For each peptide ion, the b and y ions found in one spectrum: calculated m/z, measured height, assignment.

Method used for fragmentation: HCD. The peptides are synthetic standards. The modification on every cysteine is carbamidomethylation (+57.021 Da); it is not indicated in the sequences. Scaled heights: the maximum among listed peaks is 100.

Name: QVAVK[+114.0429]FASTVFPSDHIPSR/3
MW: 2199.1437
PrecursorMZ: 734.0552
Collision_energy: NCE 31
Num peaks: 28
175.119 7 y1
228.134 19 b2
299.171 11 b3
305.177 5 y5^2
359.204 35 y3
362.690 3 y6^2
398.240 6 b4
454.733 64 y8^2
472.288 9 y4
528.267 30 y9^2
577.801 6 y10^2
609.347 21 y5
628.325 4 y11^2
671.841 10 y12^2
707.360 11 y13^2
724.374 4 y6
780.894 24 y14^2
811.406 12 y7
858.483 4 b7
901.963 21 y15^2
908.458 100 y8
951.497 16 y16^2
987.016 17 y17^2
1055.527 44 y9
1154.595 11 y10
1255.643 5 y11
1342.675 6 y12
1560.781 3 y14

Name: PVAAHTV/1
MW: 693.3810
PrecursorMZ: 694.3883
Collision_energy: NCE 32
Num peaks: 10
197.128 15 b2
219.134 5 y2
268.166 46 b3
339.203 46 b4
356.193 89 y3
427.230 21 y4
476.262 100 b5
498.267 31 y5
577.309 38 b6
597.336 6 y6

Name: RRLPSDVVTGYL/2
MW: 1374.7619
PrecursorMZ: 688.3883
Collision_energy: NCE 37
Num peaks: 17
132.102 4 y1
295.165 13 y2
313.210 3 b2
352.187 1 y3
363.206 100 b6^2
412.741 16 b7^2
426.294 2 b3
453.234 2 y4
462.275 14 b8^2
512.799 7 b9^2
541.309 23 b10^2
610.378 1 b5
622.841 8 b11^2
725.405 11 b6
824.474 4 b7
923.542 3 b8
1081.611 5 b10

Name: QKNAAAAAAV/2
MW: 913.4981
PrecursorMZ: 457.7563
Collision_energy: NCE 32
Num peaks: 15
118.086 67 y1
189.123 100 y2
257.161 5 b2
260.160 5 y3
292.661 34 b6^2
328.180 73 b7^2
363.698 21 b8^2
371.204 5 b3
393.727 15 y9^2
442.241 8 b4
513.278 15 b5
584.315 40 b6
655.352 78 b7
726.389 47 b8
797.426 14 b9

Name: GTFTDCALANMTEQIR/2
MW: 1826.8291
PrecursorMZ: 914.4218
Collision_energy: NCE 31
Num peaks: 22
159.076 3 b2
175.119 17 y1
288.203 7 y2
306.145 2 b3
407.193 6 b4
416.262 15 y3
522.219 3 b5
545.304 10 y4
646.352 25 y5
682.250 3 b6
753.287 4 b7
777.392 24 y6
866.371 2 b8
891.435 59 y7
937.408 1 b9
962.472 100 y8
1075.556 64 y9
1146.594 42 y10
1306.624 35 y11
1421.651 33 y12
1522.699 13 y13
1669.767 1 y14

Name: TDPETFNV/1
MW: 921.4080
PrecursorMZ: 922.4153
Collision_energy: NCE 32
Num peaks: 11
217.082 16 b2
232.129 74 y2
314.135 19 b3
379.198 11 y3
443.177 56 b4
480.245 17 y4
544.225 62 b5
609.288 3 y5
691.293 47 b6
706.341 100 y6
805.336 11 b7